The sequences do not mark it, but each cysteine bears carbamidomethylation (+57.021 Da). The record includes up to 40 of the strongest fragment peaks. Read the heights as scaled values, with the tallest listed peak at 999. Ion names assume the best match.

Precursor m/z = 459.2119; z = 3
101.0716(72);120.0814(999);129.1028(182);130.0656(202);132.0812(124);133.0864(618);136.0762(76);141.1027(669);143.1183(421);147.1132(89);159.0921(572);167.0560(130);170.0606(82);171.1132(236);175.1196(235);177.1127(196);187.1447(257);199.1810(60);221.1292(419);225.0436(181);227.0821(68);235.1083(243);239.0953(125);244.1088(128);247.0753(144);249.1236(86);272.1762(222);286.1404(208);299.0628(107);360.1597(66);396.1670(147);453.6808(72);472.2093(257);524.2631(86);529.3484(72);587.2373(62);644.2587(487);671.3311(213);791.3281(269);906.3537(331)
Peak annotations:
- 175.1196: y1
- 472.2093: y3
- 587.2373: y4
- 644.2587: y5
- 791.3281: y6
- 396.1670: y6^2
- 906.3537: y7
- 453.6808: y7^2
- 272.1762: a2
- 286.1404: internal GLD
- 120.0814: immonium F
- 159.0921: immonium W
Leading candidate: IWGLDFGDCHR, probability 98%
Modifications: only the fixed ones | Formula: C61H86N18O17S | Calculated monoisotopic mass: 1374.6139 Da | Backbone bonds with an ion: 6 of 10 | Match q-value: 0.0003 | Source protein: WD repeat-containing protein 3 (Wdr3, Q8BHB4)

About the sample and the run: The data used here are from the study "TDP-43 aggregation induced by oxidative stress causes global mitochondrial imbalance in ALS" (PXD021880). The sample analysed here came from Mus musculus. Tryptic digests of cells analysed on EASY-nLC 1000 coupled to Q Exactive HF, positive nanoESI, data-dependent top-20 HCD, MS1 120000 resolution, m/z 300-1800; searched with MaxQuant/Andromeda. Proteins were digested with trypsin. Data acquired on Q Exactive HF. Multiply charged fragments may be listed at their singly charged m/z, since the data were charge-deconvoluted.